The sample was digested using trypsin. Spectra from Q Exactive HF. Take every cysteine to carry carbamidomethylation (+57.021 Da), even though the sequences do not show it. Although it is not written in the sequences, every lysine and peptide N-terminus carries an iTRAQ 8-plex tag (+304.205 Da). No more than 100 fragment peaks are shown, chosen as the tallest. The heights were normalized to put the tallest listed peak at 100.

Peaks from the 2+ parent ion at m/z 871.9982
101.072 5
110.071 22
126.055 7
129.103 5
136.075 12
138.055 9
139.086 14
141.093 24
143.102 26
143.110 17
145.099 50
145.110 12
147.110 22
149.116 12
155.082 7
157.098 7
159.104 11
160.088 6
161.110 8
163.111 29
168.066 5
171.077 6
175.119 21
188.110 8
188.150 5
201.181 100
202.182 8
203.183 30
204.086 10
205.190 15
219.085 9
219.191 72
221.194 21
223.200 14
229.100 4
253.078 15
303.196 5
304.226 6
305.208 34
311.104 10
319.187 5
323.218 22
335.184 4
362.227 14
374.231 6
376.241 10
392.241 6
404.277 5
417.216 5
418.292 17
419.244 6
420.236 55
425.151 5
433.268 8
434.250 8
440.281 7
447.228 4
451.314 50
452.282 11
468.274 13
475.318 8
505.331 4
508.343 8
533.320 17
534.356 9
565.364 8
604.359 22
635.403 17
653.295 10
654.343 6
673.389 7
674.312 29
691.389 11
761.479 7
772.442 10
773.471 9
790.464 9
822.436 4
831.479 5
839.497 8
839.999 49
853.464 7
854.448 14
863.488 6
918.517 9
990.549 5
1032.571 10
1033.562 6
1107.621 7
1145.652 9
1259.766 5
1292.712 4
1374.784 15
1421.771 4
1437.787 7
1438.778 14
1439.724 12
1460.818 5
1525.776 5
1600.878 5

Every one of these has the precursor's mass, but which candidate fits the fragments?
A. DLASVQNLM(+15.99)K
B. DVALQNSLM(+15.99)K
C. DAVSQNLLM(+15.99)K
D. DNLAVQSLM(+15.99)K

A; DLASVQNLM(+15.99)K.

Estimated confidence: almost certain, 99%
Explained peaks: Imm-Q = 101.072, a1 = 392.241, b1 = 420.236, y1 = 451.314, a2 = 505.331, b2 = 533.320, y2-CH4SO = 534.356, b3 = 604.359, b4-H2O = 673.389, b4 = 691.389, y4-CH4SO = 761.479, b5-H2O = 772.442, b5 = 790.464, prec-CH4SO 2+ = 839.999, prec-NH3 2+ = 863.488, b6 = 918.517, b7 = 1032.571, b8 = 1145.652, y9-CH4SO = 1259.766